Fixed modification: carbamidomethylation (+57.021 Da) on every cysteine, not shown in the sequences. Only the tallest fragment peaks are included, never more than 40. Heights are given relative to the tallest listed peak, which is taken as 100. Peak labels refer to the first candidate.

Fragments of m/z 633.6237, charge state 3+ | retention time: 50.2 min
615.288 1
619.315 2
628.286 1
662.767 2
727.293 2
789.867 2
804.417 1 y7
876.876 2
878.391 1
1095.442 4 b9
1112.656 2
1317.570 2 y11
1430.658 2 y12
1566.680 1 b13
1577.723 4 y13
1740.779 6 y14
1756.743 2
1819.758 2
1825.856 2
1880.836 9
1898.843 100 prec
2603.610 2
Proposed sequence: GTYFINVFDNDELVSK, carrying a potassium ion in place of a proton (+37.956 Da) at an undetermined site (confidence 40%)

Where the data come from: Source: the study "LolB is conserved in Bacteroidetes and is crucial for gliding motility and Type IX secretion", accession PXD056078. This one is from Flavobacterium johnsoniae. The enzyme used for digestion was trypsin. Spectrometer: timsTOF Pro.